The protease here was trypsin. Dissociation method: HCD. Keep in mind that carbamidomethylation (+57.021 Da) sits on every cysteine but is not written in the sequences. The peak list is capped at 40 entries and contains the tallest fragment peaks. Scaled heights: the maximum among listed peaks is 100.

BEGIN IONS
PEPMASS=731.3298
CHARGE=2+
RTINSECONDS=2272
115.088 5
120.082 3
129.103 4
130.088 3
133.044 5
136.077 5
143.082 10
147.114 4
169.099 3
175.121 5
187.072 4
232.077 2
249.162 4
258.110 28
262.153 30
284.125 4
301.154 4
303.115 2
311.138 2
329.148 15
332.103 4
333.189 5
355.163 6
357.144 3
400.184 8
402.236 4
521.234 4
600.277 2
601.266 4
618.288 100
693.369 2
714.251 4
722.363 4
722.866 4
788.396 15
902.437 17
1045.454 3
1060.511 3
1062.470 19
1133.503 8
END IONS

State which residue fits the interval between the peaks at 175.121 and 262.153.
The peaks are 87.032 apart, matching serine (S) with residue mass 87.032.

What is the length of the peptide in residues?
A total of 15 residues.

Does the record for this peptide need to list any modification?
No, there is none to report.

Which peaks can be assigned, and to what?
618.288  y6+
262.153  y2+
258.110  b3+
1062.470  y10+
902.437  y9+
329.148  b4+
788.396  y8+
143.082  b2+
1133.503  y11+
400.184  b5+
175.121  y1+
133.044  imm C(cam)
115.088  a2+
301.154  a4+
521.234  y5+
332.103  internal CNG
187.072  internal AD
601.266  y6-NH3+
714.251  b8-NH3+
357.144  internal PGSD
232.077  internal AC
600.277  y6-H2O+
303.115  internal AAC
311.138  b4-H2O+

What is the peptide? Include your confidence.
1. AADAACNGLPGSDSR [99%]

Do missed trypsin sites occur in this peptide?
None.

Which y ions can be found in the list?
y1, y2, y5, y6, y8, y9, y10 and y11.

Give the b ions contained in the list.
b2, b3, b4 and b5.

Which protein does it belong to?
Ankyrin repeat domain-containing protein SOWAHB (SOWAHB, A6NEL2), residues 140 to 154.